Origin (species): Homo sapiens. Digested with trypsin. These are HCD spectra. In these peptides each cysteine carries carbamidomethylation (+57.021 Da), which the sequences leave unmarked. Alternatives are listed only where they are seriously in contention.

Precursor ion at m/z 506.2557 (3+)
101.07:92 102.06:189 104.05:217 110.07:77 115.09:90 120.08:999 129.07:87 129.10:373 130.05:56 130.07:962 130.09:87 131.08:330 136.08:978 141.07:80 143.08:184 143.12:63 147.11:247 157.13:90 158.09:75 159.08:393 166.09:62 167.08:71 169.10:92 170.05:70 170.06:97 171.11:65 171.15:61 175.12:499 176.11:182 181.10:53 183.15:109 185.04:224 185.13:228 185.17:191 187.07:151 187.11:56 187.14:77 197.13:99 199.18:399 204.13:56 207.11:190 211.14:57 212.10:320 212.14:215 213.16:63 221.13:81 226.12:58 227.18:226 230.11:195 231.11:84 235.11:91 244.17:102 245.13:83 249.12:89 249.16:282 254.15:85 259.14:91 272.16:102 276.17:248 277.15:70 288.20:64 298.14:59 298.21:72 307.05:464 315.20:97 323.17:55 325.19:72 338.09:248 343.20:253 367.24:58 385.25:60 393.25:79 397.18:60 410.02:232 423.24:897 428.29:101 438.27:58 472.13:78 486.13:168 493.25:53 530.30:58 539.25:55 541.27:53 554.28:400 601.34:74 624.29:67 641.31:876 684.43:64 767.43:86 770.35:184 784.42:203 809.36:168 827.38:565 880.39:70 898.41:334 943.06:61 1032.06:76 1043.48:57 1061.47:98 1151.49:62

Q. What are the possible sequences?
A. ASALLYAGESMFTR - 99%

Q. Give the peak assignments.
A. 175.12: y1, 276.17: y2, 423.24: y3, 554.28: y4, 641.31: y5, 770.35: y6, 827.38: y7, 898.41: y8, 1061.47: y9, 159.08: b2, 230.11: b3, 343.20: b4, 158.09: y1-NH3, 259.14: y2-NH3, 809.36: y7-H2O, 880.39: y8-H2O, 141.07: b2-H2O, 212.10: b3-H2O, 325.19: b4-H2O, 438.27: b5-H2O, 601.34: b6-H2O, 131.08: a2, 315.20: a4, 101.07: int AG-CO, 129.07: int AG, 157.13: int AL-CO, 185.13: int AL, 187.07: int GE, 199.18: int LL-CO, 207.11: int YA-CO, 221.13: int FT-CO, 227.18: int LL, 231.11: int FT-H2O, 235.11: int YA, 249.12: int FT, 249.16: int LY-CO, 254.15: int SAL-H2O, 272.16: int SAL, 277.15: int LY, 298.21: int ALL, 385.25: int SALL, 102.06: immonium E, 104.05: immonium M, 120.08: immonium F, 136.08: immonium Y

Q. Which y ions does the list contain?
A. y1, y2, y3, y4, y5, y6, y7, y8 and y9.

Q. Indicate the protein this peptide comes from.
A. Epididymis-specific alpha-mannosidase (MAN2B2, Q9Y2E5), residues 375 to 388.